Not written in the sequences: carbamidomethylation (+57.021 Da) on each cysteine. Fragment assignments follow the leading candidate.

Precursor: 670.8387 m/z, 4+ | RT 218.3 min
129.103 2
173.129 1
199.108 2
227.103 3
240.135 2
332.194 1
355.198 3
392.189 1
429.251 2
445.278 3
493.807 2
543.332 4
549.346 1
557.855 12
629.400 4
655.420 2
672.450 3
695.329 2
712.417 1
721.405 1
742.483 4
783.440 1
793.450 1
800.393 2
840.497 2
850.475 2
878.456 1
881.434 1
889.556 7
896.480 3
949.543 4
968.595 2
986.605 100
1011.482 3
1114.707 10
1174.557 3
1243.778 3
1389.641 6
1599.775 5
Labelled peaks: {"y4": 543.332, "y7": 896.480, "y8": 1011.482, "y9": 1174.557, "y9+++": 392.189, "y12": 1389.641, "y12++": 695.329, "y14": 1599.775, "y14++": 800.393, "y1-H2O": 129.103, "y3-NH3": 429.251, "y7-H2O": 878.456, "a2": 173.129}
Plausible peptides:
#1 SLCPYPLHLPISGAYDESHPWIK - high
Modifications: only the fixed ones | Elemental formula: C125H182N30O34S | Error: +3.8 ppm | Matched intensity: 16% | Measured neutral mass: 2679.326 Da

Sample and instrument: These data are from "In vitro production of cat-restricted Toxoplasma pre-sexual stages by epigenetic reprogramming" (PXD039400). The study covers Homo sapiens and Toxoplasma gondii RH. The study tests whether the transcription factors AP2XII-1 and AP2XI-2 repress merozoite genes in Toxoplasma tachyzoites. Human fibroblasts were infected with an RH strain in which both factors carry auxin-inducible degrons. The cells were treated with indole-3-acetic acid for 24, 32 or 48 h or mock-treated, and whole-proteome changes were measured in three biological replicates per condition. Experimental condition: strain: RH AP2XII-1 mAID / AP2XI-2 mAID; material: infected human foreskin fibroblast cells; genotype: AP2XII-1 and AP2XI-2 conditional double knockdown (auxin-inducible degron); treatment: indole-3-acetic acid (AP2 depletion); time: 48 h; medium: DMEM with 10% fetal bovine serum. enzyme=trypsin. MS used: Q Exactive HF.